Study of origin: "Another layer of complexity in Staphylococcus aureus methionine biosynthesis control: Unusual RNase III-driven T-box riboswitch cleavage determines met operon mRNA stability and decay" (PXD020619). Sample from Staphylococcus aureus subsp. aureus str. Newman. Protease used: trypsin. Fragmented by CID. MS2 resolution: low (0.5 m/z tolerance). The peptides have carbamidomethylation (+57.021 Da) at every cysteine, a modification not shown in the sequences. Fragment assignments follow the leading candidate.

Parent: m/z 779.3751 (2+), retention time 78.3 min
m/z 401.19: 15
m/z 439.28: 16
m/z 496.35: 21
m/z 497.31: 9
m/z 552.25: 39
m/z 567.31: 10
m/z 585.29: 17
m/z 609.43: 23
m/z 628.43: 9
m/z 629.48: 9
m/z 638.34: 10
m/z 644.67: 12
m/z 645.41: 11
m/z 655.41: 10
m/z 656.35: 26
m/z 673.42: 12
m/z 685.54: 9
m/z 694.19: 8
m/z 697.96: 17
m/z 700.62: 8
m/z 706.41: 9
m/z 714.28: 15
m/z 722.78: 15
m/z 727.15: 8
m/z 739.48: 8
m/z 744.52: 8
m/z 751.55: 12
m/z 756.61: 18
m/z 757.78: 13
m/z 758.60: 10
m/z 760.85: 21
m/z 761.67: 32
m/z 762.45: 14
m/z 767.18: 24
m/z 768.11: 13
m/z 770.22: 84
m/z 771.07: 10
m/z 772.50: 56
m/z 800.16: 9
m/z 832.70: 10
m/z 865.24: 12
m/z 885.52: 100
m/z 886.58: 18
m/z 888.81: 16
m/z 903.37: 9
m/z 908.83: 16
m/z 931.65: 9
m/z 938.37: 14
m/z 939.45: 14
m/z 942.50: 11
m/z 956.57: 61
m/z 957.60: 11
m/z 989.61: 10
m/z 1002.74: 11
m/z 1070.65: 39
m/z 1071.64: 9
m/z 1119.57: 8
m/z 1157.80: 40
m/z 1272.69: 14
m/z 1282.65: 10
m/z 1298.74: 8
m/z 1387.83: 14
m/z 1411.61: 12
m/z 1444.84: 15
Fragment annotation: -
Possible sequences: unidentified